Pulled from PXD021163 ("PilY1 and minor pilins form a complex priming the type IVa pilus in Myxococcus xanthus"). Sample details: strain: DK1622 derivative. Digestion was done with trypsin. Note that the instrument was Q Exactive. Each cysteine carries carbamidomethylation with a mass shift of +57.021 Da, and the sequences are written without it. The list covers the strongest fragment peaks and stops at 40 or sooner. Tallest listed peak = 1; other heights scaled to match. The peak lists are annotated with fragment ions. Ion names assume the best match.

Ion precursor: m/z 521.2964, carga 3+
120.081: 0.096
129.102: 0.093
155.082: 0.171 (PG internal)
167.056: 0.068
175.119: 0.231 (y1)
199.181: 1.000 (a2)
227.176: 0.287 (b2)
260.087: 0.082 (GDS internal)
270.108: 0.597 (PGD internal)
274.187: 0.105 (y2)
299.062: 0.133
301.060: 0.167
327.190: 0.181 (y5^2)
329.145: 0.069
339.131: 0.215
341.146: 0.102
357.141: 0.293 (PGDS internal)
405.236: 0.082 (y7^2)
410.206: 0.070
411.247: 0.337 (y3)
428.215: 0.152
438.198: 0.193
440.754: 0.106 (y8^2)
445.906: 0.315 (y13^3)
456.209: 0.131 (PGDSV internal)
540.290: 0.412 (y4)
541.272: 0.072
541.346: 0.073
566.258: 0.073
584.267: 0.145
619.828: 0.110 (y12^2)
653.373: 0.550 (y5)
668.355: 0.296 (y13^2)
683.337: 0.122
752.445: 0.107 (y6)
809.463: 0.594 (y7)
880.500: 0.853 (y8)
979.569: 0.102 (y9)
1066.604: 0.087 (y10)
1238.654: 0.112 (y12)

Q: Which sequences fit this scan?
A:
1) ILPGDSVAGVLEHVR [confident]